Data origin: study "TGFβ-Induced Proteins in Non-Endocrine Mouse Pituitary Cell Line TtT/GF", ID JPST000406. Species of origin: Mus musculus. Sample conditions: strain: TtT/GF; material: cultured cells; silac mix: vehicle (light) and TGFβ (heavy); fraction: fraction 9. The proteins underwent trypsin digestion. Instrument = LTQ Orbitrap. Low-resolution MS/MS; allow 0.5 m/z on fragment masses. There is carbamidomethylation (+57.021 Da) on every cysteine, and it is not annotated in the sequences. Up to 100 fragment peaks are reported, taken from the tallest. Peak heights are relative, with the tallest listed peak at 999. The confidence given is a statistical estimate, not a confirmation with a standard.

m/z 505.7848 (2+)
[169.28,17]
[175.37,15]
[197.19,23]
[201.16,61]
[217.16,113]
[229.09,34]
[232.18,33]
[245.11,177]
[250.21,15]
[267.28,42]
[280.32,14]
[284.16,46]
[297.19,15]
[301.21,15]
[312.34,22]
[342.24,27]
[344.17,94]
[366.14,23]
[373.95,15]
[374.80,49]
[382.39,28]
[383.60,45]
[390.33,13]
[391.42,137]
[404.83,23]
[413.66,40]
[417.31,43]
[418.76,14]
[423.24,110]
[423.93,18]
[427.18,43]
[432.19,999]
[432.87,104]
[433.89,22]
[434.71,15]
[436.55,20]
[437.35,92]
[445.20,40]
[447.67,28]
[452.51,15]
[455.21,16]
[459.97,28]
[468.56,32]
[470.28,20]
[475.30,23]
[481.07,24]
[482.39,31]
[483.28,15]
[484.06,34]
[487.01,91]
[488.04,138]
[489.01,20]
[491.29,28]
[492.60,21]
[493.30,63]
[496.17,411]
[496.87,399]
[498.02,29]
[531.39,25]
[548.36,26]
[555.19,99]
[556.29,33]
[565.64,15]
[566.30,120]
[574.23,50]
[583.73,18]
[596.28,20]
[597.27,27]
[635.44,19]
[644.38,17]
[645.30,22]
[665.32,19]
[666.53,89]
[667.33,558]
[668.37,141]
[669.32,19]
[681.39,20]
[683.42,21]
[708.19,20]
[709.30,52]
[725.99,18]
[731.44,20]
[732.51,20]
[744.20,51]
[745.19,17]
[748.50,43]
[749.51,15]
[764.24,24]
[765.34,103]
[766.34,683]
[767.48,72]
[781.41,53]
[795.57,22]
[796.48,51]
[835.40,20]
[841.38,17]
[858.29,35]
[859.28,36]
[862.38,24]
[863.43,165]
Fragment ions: 267.28 is y2 +NK[+6.0201], 366.14 is y3 +V, 437.35 is y4 +A, 566.30 is y5 +E, 667.33 is y6 +T, 766.34 is y7 +V, 863.43 is y8 +P, 432.19 is y8++, 245.11 is b2 +FP, 344.17 is b3 +V, 445.20 is b4 +T, 574.23 is b5 +E, 645.30 is b6 +A, 548.36 is y5-H2O, 748.50 is y7-H2O, 423.24 is y8-H2O++, 427.18 is b4-H2O, 217.16 is a2, 496.87 is precursor-H2O++, 668.37 is y6 iso1, 749.51 is y7-H2O iso1, 767.48 is y7 iso1
Proposed peptides:
1. FPVTEAVNK[+6.0201] | 0.99
Formula: C40[13C]6H73N11O14; Monoisotopic mass: 1009.5540 Da; Precursor mass error: +1.1 ppm; Backbone bonds with an ion: 7 of 8; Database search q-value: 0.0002; Protein: Plectin (Plec, Q9QXS1); Order not fixed by the main ion series: N8-K9